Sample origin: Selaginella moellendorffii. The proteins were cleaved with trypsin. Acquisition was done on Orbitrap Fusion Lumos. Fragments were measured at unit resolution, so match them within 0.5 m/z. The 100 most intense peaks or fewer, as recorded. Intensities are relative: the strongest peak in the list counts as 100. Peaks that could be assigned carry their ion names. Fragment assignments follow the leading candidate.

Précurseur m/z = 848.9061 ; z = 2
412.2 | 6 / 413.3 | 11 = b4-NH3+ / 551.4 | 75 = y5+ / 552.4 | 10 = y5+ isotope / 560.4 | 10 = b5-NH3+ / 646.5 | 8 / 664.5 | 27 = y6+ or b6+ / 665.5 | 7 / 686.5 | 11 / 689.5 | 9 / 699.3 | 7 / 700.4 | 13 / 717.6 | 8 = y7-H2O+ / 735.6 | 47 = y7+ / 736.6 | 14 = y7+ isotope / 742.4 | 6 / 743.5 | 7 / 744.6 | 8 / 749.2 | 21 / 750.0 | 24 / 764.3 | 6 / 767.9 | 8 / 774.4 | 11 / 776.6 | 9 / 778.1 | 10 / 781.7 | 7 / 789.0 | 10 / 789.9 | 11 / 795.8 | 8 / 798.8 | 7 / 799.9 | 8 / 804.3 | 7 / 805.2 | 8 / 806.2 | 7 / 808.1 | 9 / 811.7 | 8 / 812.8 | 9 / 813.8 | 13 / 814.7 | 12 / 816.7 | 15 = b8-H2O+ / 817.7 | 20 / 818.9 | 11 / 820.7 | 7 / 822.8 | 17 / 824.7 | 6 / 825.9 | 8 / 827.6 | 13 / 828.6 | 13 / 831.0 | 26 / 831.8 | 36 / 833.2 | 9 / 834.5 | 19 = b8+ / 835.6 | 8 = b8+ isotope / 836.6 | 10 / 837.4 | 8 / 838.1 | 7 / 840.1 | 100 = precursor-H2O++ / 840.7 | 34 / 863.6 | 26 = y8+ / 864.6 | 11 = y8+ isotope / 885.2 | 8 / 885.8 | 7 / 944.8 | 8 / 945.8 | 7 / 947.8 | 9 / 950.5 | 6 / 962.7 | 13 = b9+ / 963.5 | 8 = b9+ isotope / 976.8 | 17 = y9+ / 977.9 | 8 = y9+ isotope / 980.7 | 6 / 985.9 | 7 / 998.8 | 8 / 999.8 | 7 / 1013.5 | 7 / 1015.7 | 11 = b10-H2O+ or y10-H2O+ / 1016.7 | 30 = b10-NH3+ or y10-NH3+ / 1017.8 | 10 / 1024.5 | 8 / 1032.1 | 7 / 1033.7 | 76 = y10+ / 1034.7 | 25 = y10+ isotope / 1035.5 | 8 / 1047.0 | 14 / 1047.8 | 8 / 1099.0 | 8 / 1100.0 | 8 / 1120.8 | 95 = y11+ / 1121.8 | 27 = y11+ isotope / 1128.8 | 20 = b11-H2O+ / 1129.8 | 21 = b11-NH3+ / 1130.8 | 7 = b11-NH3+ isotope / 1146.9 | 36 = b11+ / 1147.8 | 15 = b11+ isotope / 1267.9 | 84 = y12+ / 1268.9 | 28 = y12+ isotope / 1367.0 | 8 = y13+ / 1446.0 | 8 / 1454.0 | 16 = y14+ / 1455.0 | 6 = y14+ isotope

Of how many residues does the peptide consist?
It contains 16 residues.

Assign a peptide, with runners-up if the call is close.
- QDSVFSGLQAISDDSK: almost certain

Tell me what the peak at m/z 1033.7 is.
The ion observed at m/z 1033.7 is y10+. It represents the last 10 residues (GLQAISDDSK), charge 1+.